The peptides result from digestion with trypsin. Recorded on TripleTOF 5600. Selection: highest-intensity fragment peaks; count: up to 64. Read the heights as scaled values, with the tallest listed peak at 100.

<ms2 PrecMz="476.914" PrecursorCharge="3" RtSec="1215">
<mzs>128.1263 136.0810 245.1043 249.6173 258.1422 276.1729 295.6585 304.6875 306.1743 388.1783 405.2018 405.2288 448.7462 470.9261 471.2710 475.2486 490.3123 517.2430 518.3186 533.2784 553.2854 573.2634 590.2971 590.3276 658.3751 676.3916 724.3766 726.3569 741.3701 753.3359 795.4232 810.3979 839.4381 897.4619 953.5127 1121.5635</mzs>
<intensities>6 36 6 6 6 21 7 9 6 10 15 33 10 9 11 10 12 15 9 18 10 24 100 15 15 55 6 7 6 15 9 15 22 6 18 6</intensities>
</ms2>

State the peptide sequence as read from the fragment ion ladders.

Precursor at m/z 476.914 and 3+, hence neutral mass 1427.720 Da.

From a start of water plus a proton (19.018), the y ions read from the C-terminal end:
y2 276.1729: +257.1551 = a gap that could be E + K, or R + T
y3 405.2018: +129.0289 = E
y4 533.2784: +128.0766 = Q
y5 590.2971: +57.0187 = G
y7 810.3979: +220.1008 = a gap that could be G + Y
y? 1121.5635: +311.1656 = residues left unassigned
Intact peptide (MH+) less the final y ion: 307.16 = residues left unassigned

b series, read from the N-terminus, beginning at a proton (1.007):
b? 405.2288: +404.2215 = residues left unassigned
b? 518.3186: +113.0898 = L/I
b? 676.3916: +158.0730 = a gap that could be A + S, or G + T
b? 839.4381: +163.0465 = Y

Given the precursor mass, the b ion at 405.2288 and the y ion at 1121.5635 break bonds that are 97.06 apart: P
Given the precursor mass, the b ion at 518.3186 and the y ion at 810.3979 break bonds that are 101.02 apart: T
Given the precursor mass, the b ion at 676.3916 and the y ion at 810.3979 break bonds that are 57.05 apart: G

These steps get as far as (307.16 Da)PLTGYGQE(257.1551 Da), leaving the gaps open. L is written for L/I.

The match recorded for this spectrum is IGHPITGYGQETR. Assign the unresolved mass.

307.16 = IGH (calculated 307.164)
257.1551 = TR (calculated 257.149)
Total: 1427.716 Da calculated, 1427.720 Da from the precursor.

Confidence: very strong
What each peak is:
- imm Y, 136.0810
- y4-H2O 2+, 258.1422
- y2, 276.1729
- y5 2+, 295.6585
- y3-NH3, 388.1783
- y3, 405.2018
- b4, 405.2288
- b9 2+, 448.7462
- parent-H2O 3+, 470.9261
- b5, 518.3186
- y4, 533.2784
- y5-NH3, 573.2634
- y5, 590.2971
- b7-H2O, 658.3751
- b7, 676.3916
- y6, 753.3359
- y7, 810.3979
- b8, 839.4381
- y10, 1121.5635